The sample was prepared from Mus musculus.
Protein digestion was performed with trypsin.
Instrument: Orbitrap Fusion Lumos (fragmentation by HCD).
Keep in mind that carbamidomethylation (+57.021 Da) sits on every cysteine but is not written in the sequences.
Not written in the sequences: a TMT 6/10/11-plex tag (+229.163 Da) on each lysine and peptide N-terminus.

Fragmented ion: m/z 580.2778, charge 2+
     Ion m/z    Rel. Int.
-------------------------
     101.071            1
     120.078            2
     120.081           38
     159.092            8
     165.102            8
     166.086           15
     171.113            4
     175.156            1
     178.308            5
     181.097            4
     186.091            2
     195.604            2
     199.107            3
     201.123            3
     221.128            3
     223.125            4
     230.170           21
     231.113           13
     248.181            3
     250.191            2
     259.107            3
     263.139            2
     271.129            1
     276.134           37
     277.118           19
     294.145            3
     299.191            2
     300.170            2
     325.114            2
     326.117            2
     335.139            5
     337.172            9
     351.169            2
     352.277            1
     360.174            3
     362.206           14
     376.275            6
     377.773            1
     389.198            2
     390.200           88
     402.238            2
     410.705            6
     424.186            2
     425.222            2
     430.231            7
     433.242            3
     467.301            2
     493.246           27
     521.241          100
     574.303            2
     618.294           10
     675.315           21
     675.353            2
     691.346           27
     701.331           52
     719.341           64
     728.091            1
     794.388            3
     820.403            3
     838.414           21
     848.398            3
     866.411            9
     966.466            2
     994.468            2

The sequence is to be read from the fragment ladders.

At charge 2+, a precursor m/z of 580.2778 gives a neutral mass of 1158.541 Da.

Here is the b series, read from the N-terminus and starting from a proton (1.007):
b1 390.200: +389.193 = C(+57.02) with the terminal +229.16
b2 521.241: +131.041 = M
b3 618.294: +97.053 = P
b4 719.341: +101.047 = T
b5 866.411: +147.070 = F
b6 994.468: +128.057 = Q
Whole peptide (MH+, less water) minus the last b ion: 147.07 = F

Match = CMPTFQF, mass (calc.) = 1158.540 Da.

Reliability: 99%
Interpreted peaks:
521.241,b2
390.200,b1
719.341,b4
701.331,b4-H2O
120.081,imm. F
276.134,y2-H2O
493.246,a2
691.346,a4
838.414,a5
230.170,cleaved tag
277.118,y2-NH3
166.086,y1
362.206,a1
618.294,b3
866.411,b5
181.097,internal PT-H2O
171.113,internal PT-CO
199.107,internal PT
294.145,y2
848.398,b5-H2O
424.186,y3-NH3
994.468,b6
101.071,imm. Q